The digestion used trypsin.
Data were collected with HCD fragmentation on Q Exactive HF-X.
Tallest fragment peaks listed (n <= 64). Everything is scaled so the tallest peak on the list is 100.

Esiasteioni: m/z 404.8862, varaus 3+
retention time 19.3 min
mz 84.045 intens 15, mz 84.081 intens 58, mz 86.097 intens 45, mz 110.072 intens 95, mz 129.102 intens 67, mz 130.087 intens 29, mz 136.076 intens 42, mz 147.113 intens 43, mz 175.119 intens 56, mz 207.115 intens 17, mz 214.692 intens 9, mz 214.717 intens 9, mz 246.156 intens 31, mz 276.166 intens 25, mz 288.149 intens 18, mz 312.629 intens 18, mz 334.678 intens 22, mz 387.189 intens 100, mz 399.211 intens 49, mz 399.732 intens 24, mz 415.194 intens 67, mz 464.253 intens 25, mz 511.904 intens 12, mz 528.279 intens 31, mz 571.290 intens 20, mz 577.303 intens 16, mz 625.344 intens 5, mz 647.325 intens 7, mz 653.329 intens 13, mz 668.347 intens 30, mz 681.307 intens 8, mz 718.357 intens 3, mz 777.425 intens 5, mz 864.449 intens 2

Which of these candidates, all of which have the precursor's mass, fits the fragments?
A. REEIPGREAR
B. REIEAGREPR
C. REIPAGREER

Answer: A
Matched b and y fragment ions: 6 for A, 3 for B and 2 for C.

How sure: 99%
Peak annotations: imm E-H2O 84.045, imm L/I 86.097, y1 175.119, y2 246.156, y6-NH3++ 334.678, p-NH3+++ 399.211, y7++ 399.732, b3 415.194, y8++ 464.253, b4 528.279, y5-NH3 571.290, y6-NH3 668.347